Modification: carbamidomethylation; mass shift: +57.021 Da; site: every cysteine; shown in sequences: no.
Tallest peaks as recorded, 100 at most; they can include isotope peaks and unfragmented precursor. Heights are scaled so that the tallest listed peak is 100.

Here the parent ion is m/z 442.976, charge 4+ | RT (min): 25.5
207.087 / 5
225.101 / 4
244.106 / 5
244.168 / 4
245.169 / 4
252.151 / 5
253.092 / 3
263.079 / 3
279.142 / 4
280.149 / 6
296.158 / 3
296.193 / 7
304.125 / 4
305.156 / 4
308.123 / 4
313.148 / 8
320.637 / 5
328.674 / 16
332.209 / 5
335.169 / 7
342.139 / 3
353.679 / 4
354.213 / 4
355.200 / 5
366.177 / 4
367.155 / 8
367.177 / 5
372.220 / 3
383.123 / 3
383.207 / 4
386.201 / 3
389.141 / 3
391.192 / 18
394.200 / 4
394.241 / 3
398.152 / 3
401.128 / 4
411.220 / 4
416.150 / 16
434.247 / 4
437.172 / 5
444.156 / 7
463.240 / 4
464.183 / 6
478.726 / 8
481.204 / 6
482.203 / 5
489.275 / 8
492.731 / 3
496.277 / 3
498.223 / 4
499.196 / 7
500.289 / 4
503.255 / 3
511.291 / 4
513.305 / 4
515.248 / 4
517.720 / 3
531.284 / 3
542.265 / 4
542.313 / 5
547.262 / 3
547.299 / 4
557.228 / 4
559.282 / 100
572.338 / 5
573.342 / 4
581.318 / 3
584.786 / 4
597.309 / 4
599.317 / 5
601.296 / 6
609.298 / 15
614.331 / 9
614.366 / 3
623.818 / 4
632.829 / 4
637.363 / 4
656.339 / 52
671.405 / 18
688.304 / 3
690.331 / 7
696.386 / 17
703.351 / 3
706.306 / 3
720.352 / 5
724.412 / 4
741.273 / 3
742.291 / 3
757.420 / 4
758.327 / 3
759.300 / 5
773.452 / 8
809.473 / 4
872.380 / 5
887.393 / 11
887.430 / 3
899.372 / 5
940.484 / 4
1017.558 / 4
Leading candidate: ILYDHLDDKPPASER [0.90]
PTMs: none
Bond coverage: 5 of 14
From protein: Cytochrome cbb3 oxidase maturation protein ccoS (ccoS, A0A0H3C7F3)
Taxon: Caulobacter vibrioides
Ions assigned: 559.282 is y5 | 656.339 is y6 | 391.192 is y3 | 328.674 is y6²⁺ | 690.331 is y12²⁺ | 481.204 is DHLD internal | 280.149 is y5²⁺ | 632.829 is y11²⁺ | 623.818 is y11-H2O²⁺ | 366.177 is DHL internal | 542.265 is y5-NH3 | 597.309 is b10-NH3²⁺

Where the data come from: Species: Caulobacter vibrioides NA1000. Protein cleavage by trypsin. Data acquired on timsTOF Pro.